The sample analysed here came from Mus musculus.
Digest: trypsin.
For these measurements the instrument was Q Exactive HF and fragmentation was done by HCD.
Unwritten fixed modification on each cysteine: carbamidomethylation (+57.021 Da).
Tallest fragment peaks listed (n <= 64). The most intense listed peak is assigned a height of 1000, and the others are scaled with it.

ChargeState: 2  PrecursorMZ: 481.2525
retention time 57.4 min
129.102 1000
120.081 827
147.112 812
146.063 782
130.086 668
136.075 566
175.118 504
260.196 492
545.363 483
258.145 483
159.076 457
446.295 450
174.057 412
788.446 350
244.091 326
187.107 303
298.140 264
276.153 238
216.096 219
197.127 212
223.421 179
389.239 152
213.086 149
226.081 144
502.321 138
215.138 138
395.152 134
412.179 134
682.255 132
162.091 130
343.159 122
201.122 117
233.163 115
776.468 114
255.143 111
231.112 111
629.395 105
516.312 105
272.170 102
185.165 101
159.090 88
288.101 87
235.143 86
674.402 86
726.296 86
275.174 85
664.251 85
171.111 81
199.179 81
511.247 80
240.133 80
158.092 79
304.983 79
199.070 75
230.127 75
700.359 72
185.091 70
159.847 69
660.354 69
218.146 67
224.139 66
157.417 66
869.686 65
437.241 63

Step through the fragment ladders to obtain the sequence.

Precursor record: m/z 481.2525 | charge 2+ | neutral mass 960.490 Da.

y ions read from the C-terminal end; the starting point is water plus a proton (19.018):
y1 147.112: +128.094 = K
y2 260.196: +113.084 = L/I
y 446.295: +186.099 = a gap, perhaps W, or S + V
y 545.363: +99.068 = V
y 674.402: +129.039 = E
y 788.446: +114.044 = N
End of the y ladder to MH+: 173.05 = M with the terminal +42.01

With a proton (1.007) as the starting point, the b ladder from the N-terminus reads:
b1 174.057: +173.050 = M with the terminal +42.01
b2 288.101: +114.044 = N

Together the steps give (ac)-MNEV[gap 186.099]LK, with each open stretch written as its mass. L stands for leucine or isoleucine, which have the same mass.

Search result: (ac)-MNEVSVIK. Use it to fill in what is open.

SV weighs 186.100, for the gap of 186.099.
The peptide's calculated mass is 960.495 Da.

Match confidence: 99%
Labelled peaks: y1-H2O (129.102); y1 (147.112); a1 (146.063); y1-NH3 (130.086); y2 (260.196); y5 (545.363); y4 (446.295); b1 (174.057); y7 (788.446); y4-NH3++ (215.138); NEV internal (343.159); b2 (288.101); y6 (674.402)